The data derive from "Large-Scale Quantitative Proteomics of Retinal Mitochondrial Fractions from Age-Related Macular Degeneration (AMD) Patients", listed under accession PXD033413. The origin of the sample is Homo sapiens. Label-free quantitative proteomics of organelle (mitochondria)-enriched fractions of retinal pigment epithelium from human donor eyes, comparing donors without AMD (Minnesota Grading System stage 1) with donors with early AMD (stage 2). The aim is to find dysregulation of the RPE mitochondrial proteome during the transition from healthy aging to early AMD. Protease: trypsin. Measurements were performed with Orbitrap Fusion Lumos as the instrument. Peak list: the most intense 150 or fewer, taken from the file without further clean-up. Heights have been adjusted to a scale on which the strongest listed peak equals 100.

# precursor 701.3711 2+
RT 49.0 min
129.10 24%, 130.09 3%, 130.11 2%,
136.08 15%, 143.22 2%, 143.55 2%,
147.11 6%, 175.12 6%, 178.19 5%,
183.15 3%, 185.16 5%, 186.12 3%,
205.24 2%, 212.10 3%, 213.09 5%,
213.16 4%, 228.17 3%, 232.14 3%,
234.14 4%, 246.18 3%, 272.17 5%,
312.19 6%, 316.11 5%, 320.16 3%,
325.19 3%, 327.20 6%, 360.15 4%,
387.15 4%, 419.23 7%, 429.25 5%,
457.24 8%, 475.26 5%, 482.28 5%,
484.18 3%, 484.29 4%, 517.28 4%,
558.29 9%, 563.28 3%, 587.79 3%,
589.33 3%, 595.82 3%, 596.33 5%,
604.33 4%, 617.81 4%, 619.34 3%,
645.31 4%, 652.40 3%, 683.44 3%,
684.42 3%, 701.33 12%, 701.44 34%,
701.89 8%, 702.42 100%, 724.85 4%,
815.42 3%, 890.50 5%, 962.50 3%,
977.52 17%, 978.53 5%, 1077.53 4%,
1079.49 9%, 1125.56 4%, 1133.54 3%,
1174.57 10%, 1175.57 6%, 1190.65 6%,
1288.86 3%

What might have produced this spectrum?
KVPDFLGSPGAEGK 0.99

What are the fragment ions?
129.10 → y1-18
130.09 → y1-17
130.11 → y1-18 isotope
147.11 → y1
186.12 → y2-18
228.17 → b2
558.29 → y6
587.79 → y12(2+)
645.31 → y7
815.42 → y9
962.50 → y10
1077.53 → y11
1174.57 → y12
1175.57 → y12 isotope
Looks chimeric with: IVNVSSLAHHLGR/2 at m/z 701.90, with y1 175.12, b2 213.16, y2 232.14, b3 327.20, y4 482.28, y5 619.34, y9 977.52